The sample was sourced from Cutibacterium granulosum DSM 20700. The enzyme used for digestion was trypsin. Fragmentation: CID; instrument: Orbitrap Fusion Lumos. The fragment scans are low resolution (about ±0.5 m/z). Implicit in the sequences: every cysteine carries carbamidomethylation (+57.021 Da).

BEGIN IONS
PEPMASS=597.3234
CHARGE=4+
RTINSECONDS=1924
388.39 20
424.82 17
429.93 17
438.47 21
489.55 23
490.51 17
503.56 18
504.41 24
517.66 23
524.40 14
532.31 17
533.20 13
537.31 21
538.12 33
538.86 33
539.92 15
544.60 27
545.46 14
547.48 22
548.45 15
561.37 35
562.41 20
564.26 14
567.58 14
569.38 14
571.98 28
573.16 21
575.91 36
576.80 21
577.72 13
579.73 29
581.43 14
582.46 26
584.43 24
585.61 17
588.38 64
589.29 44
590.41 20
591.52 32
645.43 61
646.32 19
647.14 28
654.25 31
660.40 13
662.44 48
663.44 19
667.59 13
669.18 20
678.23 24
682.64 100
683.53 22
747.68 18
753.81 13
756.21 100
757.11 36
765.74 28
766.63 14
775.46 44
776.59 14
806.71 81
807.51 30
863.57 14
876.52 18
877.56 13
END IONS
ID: GRYITALTFGNVHGAYKPGHVK
Confidence: 0.99
PTMs: none; Calculated mass: 2385.2706 Da; Precursor mass error: -2.5 ppm; Matched intensity: 35%; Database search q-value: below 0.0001; Order not shown by the fragments: G1-T5, N11-K17, P18-K22
Fragment ions: [(682.64, "y(13)^2"), (756.21, "y(14)^2"), (806.71, "y(15)^2"), (662.44, "b(6)"), (775.46, "b(7)"), (575.91, "y(16)^3"), (538.12, "y(15)^3"), (591.52, "b(5)"), (654.25, "y(12)^2"), (537.31, "y(5)"), (388.39, "b(7)^2"), (663.44, "b(6) isotope"), (876.52, "b(8)"), (776.59, "b(7) isotope")]